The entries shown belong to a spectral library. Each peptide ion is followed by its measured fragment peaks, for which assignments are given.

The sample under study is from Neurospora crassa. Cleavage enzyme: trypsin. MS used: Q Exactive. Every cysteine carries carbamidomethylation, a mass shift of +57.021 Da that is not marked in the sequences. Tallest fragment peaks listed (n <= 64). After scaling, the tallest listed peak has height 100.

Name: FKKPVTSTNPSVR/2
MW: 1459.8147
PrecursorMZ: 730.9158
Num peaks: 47
110.071 2
120.081 4 immonium F
129.102 100
147.113 3
169.133 6 internal PV-CO
171.113 1
175.119 7 y1
197.128 4 internal PV
201.123 1 internal VT
218.150 5
222.159 1
231.149 4
257.196 5 internal KK
259.142 1 b2-NH3
276.171 16 b2
286.138 1
302.098 3
307.214 1
331.233 4
387.187 1
401.166 11
404.267 2 b3
415.181 1
441.246 1 y4-NH3
446.264 2
458.273 4 y4
468.244 1
469.228 3
486.263 7
514.249 3
529.282 3 y10^2
555.287 1 y5-NH3
572.316 1 y5
584.326 1 y11-H2O^2
584.822 1 y11-NH3^2
585.301 1
593.332 8 y11^2
673.359 1 y6
760.390 6 y7
861.441 13 y8
960.508 6 y9
1013.525 3
1039.550 4 y10-H2O
1040.520 3 y10-NH3
1057.562 77 y10
1060.551 2
1185.656 4 y11
Certainty: 0.99

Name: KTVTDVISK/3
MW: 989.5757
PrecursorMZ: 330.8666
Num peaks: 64
110.072 15
112.087 5
115.087 6
116.071 6
119.082 5
120.081 19
127.086 23
129.093 6
129.102 100 y1-H2O
130.086 56 y1-NH3
136.075 4
141.102 21
145.076 14
147.113 85 y1
152.071 6
155.118 6
157.134 21
158.092 16
159.112 7
169.097 16
170.060 7
173.128 14
175.119 74
183.112 5
185.128 7
185.164 34
186.124 39
187.107 7
199.086 13
199.107 7
199.181 16
201.123 28
216.134 5 y2-H2O
230.150 6 b2
234.145 69 y2
260.196 12
266.161 6
284.169 14
286.153 14
288.203 81
289.162 6
295.511 6
302.181 5
304.161 7
304.197 6
329.218 7 b3
336.724 5
347.229 21 y3
380.239 5
385.243 5
388.234 7
402.245 20
418.264 7
430.273 4
434.260 13
435.200 5
446.282 4
472.275 24
488.273 5
527.280 7 b5-H2O
545.287 6
547.242 35
562.300 4
678.295 4
Certainty: 0.99

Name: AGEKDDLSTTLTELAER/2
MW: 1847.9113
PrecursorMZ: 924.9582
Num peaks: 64
101.071 10 a2
102.055 9 immonium E
104.053 54
110.071 8
120.081 15
129.065 8 b2
129.102 67
130.086 7
136.076 8
147.113 12
149.074 37
159.091 14
175.119 29 y1
186.087 7
197.128 7
199.145 9
201.123 13
212.102 13
213.160 7
214.155 7
215.139 7
226.119 7
240.134 28
243.080 20
243.133 7
258.144 30
260.106 100
260.196 11
274.117 6
298.213 7
328.169 18
341.146 16
351.166 8
369.175 14 b4-NH3
373.191 11
386.201 8 b4
389.183 7
441.252 9
442.192 11
483.215 9 b5-H2O
488.281 11 y4
501.229 15 b5
503.287 9
517.249 8
585.303 6
616.251 14 b6
689.354 7
701.348 7 y6-NH3
718.374 12 y6
729.338 10 b7
776.391 12
796.404 7 y14^2
831.454 10 y7
877.442 9
932.503 14 y8
958.379 10
959.394 8
1033.551 21 y9
1120.580 45 y10
1200.552 6
1217.580 31
1233.669 19 y11
1348.691 14 y12
1463.720 23 y13
Certainty: 0.99